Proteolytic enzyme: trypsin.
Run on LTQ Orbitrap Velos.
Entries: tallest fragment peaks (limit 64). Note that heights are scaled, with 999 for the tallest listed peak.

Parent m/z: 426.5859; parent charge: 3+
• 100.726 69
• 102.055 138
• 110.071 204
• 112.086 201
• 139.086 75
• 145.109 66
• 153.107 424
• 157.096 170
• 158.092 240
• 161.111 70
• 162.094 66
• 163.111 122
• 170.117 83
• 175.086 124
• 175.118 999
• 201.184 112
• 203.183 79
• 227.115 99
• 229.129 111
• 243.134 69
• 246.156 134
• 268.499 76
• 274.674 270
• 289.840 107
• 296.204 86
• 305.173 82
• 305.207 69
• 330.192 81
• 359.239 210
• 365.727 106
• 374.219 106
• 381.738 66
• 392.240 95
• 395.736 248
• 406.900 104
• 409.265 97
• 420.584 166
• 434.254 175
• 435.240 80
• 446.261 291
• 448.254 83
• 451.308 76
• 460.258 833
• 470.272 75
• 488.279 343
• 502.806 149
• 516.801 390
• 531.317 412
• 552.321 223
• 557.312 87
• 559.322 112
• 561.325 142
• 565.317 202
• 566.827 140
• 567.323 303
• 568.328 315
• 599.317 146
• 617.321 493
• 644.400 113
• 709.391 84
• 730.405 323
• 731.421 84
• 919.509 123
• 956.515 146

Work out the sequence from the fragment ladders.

The 3+ precursor ion, m/z 426.5859, has neutral mass 1276.736 Da.

y ions read from the C-terminal end; the starting point is water plus a proton (19.018):
y1 175.118: +156.100 = R
y2 246.156: +71.038 = A
y3 359.239: +113.083 = L/I
y4 488.279: +129.040 = E
y5 617.321: +129.042 = E
y6 730.405: +113.084 = L/I
From the final y ion to the full peptide (MH+): 547.34 = possibly R + S, after taking off the terminal +304.21 (order not shown)

The b series goes from the N-terminus, and its starting value is a proton (1.007):
b1 392.240: +391.233 = S with the terminal +304.21
b? 919.509: +527.269 = a gap, not read here
From the last b ion to the whole peptide (MH+, less water): 340.22 = a gap, not read here

Given the precursor mass, the b ion at 392.240 and the y ion at 730.405 break bonds that are 156.11 apart: R

Peptide: (itraq8)-SRIEEIAR | calculated mass: 1276.741 Da. The masses do not tell L from I, so that choice is not read from the ladders.

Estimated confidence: 0.99
Peak identities: 175.118 (y1), 246.156 (y2), 359.239 (y3), 488.279 (y4), 617.321 (y5), 730.405 (y6), 392.240 (b1), 274.674 (b2 2+), 395.736 (b4 2+), 919.509 (b5), 460.258 (b5 2+), 516.801 (b6 2+), 552.321 (b7 2+), 158.092 (y1-NH3), 229.129 (y2-NH3), 470.272 (y4-H2O), 599.317 (y5-H2O), 435.240 (y7-NH3 2+), 531.317 (b2-NH3), 644.400 (b3-NH3), 420.584 (precursor-H2O 3+), 243.134 (IE internal), 102.055 (Imm-E), 112.086 (Imm-R-NH3)